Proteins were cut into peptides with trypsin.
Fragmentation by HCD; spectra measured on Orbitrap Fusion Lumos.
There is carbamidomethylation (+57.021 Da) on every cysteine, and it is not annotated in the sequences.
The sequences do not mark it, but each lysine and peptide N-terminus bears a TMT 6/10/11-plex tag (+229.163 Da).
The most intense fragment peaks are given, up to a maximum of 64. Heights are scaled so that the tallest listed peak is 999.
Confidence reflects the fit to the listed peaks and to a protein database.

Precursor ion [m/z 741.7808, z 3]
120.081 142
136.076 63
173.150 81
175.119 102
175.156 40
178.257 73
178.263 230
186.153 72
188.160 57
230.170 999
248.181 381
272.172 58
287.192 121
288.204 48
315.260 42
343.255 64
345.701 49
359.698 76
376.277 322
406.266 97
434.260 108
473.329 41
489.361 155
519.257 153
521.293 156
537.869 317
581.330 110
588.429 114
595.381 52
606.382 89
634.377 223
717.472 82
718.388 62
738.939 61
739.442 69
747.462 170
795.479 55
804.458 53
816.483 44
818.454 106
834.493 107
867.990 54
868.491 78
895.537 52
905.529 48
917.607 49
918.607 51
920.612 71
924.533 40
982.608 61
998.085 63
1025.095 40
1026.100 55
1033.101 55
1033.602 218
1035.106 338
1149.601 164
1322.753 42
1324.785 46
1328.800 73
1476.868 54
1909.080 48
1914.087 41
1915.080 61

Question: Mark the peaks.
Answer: 120.081 -> F immonium | 230.170 -> intact tag | 287.192 -> b1 | 376.277 -> y1 | 406.266 -> a2 | 434.260 -> b2 | 489.361 -> y2 | 521.293 -> b3 | 537.869 -> y5²⁺ | 588.429 -> y3 | 595.381 -> y6²⁺ | 606.382 -> a4 | 634.377 -> b4 | 717.472 -> y4 | 738.939 -> y9²⁺ | 739.442 -> y9²⁺+i | 747.462 -> b5 | 795.479 -> y10²⁺ | 816.483 -> b6-H2O | 818.454 -> b11²⁺ | 834.493 -> b6 | 867.990 -> b12²⁺ | 868.491 -> b12²⁺+i | 895.537 -> y12²⁺ | 905.529 -> b7 | 924.533 -> b13²⁺ | 1149.601 -> b9 | 1476.868 -> y9

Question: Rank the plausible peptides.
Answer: GFSLLSAEDKEVLK - firm, 99%